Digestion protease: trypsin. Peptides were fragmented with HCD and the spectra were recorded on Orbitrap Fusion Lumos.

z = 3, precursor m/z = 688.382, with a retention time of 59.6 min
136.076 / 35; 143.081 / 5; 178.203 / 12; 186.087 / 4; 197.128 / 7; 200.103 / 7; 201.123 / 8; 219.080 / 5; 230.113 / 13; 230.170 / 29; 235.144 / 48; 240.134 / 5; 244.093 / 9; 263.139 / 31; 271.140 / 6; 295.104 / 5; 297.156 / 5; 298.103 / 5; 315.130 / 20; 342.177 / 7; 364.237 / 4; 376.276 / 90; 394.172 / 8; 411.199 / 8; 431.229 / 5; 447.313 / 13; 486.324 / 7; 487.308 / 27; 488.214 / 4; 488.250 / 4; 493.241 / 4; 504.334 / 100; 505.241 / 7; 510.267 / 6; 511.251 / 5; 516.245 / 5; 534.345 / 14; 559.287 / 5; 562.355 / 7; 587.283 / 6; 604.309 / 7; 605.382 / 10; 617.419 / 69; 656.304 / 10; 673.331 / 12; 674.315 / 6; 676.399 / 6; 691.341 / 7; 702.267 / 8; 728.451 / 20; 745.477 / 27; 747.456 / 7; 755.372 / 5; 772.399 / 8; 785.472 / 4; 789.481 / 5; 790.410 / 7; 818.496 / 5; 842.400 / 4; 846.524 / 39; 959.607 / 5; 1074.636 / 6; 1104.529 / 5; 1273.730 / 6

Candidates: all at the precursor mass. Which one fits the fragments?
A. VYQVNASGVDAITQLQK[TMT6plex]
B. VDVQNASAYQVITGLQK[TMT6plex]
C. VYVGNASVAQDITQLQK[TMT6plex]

It's C: VYVGNASVAQDITQLQK[TMT6plex].

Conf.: 99%
Peaks accounted for:
imm(Y): 136.076
internal-NA: 186.087
internal-AQ: 200.103
internal-TQ: 230.113
tag ion: 230.170
a2: 235.144
internal-QD: 244.093
b2: 263.139
internal-VGN: 271.140
internal-AQD: 315.130
internal-VGNA: 342.177
y1: 376.276
y2-H2O: 486.324
y2-NH3: 487.308
y2: 504.334
b5-NH3: 516.245
b6-NH3: 587.283
b6: 604.309
y3: 617.419
b7-H2O: 673.331
b7-NH3: 674.315
b7: 691.341
y4-NH3: 728.451
y4: 745.477
b8-H2O: 772.399
b8: 790.410
y5: 846.524
y6: 959.607
y7: 1074.636
b11: 1104.529
y9: 1273.730